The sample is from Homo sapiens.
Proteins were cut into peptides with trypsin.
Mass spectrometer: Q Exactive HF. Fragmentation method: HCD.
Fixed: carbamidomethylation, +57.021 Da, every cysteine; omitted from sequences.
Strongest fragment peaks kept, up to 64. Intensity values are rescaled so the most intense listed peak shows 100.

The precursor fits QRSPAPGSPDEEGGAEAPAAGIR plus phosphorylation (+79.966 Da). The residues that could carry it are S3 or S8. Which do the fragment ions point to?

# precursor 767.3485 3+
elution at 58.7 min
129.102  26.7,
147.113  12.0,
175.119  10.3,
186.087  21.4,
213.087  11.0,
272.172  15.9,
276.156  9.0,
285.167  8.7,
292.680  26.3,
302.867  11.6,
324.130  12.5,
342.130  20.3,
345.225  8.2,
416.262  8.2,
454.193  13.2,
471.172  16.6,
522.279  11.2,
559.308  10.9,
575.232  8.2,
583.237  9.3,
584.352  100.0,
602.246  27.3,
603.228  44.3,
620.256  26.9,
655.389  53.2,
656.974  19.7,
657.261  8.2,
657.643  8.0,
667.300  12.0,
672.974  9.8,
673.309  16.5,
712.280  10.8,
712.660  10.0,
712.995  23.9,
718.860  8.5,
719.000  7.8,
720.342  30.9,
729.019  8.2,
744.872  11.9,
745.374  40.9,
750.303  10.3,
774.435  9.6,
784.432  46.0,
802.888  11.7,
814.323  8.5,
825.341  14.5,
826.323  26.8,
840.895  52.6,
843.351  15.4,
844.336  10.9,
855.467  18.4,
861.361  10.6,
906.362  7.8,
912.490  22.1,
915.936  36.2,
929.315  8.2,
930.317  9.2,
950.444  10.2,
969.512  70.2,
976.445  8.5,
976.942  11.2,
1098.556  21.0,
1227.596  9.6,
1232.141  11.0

ion(s): b5 at 620.256 and y18++ at 840.895 | fits: S3 | does not fit: S8. Position of the modification: S3. Written out: QRS[Phospho]PAPGSPDEEGGAEAPAAGIR.

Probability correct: 0.99
Identified fragments: y1 175.119; int. GGA 186.087; int. PD 213.087; b2 285.167; y6++ 292.680; int. PDE 342.130; y3 345.225; y4 416.262; int. PGSPD 454.193; int. PDEE 471.172; b5-H3PO4 522.279; int. PGSPDE 583.237; y6 584.352; b5-H2O 602.246; b5-NH3 603.228; b5 620.256; y7 655.389; b12-H2O++ 657.261; y15++ 720.342; y8 784.432; b16-H2O++ 814.323; y18++ 840.895; b8-H2O 843.351; b8-NH3 844.336; y9 855.467; b8 861.361; y10 912.490; y20-H2O++ 915.936; y11 969.512; y12 1098.556; y13 1227.596